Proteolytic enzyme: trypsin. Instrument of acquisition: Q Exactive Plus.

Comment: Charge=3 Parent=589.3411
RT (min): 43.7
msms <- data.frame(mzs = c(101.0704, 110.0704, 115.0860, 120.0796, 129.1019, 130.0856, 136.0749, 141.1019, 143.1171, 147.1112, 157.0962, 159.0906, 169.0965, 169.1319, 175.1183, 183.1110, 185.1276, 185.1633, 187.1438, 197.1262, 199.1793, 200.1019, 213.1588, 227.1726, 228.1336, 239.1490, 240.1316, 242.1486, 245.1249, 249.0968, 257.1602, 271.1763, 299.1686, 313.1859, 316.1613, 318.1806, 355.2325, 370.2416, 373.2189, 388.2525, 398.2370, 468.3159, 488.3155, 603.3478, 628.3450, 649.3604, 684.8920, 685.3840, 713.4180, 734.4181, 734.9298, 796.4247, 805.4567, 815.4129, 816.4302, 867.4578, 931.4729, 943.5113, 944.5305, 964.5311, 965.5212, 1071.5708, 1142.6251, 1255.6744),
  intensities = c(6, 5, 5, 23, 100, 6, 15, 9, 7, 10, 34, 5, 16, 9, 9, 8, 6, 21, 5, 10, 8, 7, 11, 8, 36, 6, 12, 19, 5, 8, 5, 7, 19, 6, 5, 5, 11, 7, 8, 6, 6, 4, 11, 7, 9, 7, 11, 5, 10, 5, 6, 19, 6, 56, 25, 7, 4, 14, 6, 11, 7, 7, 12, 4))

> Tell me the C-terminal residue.
Arginine, R.

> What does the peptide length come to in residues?
Residue count: 17.

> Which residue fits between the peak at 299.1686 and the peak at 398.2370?
The two peaks differ by 99.0684; this matches valine (V), residue mass 99.0684.

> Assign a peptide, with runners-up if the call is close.
GVAAVILAQKPDDLLSR, probability 0.99

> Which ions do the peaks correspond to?
101.0704: Imm-Q, 129.1019: a2, 157.0962: b2, 175.1183: y1, 185.1276: LA internal, 185.1633: VI-CO internal, 199.1793: IL-CO internal, 200.1019: AQ internal, 213.1588: VI internal, 227.1726: IL internal, 228.1336: b3, 242.1486: VAA internal, 245.1249: y2-NH3, 257.1602: QK internal, 271.1763: a4, 299.1686: b4, 313.1859: LAQ internal, 355.2325: AAVI internal, 370.2416: a5, 398.2370: b5, 488.3155: y4, 603.3478: y5, 628.3450: y11^2, 684.8920: y12^2, 734.4181: y13^2, 805.4567: y15^2, 815.4129: y7, 943.5113: y8, 1071.5708: y9, 1142.6251: y10, 1255.6744: y11

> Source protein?
Subtilisin-like protease SBT3.13 (SBT3.13, Q8GUK4), residues 438 to 454 (shared; other genes: 2).

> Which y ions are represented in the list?
y1, y4, y5, y7, y8, y9, y10, y11, y12, y13 and y15.